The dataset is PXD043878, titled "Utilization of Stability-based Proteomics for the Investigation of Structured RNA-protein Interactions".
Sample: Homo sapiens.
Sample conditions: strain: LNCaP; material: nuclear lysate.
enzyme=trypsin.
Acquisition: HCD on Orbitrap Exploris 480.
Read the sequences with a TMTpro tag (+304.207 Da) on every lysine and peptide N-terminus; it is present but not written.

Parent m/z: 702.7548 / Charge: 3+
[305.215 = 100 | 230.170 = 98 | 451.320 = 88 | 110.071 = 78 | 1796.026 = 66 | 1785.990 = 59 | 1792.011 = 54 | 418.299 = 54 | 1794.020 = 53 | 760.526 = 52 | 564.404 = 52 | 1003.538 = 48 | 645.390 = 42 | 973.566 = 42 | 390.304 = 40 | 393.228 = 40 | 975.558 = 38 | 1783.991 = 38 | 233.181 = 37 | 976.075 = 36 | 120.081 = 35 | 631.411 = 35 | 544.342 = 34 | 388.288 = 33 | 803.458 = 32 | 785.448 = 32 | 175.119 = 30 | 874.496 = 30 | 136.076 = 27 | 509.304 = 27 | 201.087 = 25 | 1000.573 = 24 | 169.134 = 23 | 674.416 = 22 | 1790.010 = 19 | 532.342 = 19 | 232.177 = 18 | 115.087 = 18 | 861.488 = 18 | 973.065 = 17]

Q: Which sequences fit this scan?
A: IGGVTERMPTPVIK (firm)

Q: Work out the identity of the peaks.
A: 305.22 = cleaved tag, 390.30 = a1, 418.30 = b1, 451.32 = y1, 509.30 = b7^2+, 532.34 = b3, 564.40 = y2, 631.41 = b4, 760.53 = y4, 1000.57 = b7-17

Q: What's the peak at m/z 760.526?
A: The signal at m/z 760.526 is annotated y4: the last 4 residues (PVIK), charge 1+.